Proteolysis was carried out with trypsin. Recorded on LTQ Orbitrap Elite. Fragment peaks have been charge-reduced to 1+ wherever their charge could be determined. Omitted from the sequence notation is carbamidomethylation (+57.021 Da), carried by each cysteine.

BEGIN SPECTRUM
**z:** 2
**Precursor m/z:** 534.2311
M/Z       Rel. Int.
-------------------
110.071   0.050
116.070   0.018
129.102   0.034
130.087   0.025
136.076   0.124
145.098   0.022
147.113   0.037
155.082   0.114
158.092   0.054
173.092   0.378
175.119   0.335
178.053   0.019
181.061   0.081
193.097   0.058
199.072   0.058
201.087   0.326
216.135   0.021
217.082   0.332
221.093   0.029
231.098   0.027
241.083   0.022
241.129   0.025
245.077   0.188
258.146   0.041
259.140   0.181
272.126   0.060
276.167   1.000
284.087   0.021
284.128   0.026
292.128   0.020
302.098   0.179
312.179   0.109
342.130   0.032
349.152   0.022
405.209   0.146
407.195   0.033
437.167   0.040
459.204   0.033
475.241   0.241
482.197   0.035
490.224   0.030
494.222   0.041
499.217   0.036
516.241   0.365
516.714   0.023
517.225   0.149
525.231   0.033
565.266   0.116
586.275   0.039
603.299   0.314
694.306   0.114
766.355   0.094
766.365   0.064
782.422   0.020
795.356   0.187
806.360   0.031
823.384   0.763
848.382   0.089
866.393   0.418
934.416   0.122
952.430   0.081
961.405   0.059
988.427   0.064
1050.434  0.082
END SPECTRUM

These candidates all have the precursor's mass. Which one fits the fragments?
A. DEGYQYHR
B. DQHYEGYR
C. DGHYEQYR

Option A: DEGYQYHR.

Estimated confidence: almost certain
Fragment annotation: 823.38 is y6, 175.12 is y1, 217.08 is a2, 603.30 is y4, 475.24 is y3, 245.08 is b2, 302.10 is b3, 136.08 is Imm-Y, 934.42 is y7-H2O, 312.18 is y2, 952.43 is y7, 766.37 is y5, 158.09 is y1-NH3, 110.07 is Imm-H, 586.28 is y4-NH3, 525.23 is precursor-H2O^2, 806.36 is y6-NH3, 349.15 is int(GYQ), 284.09 is b3-H2O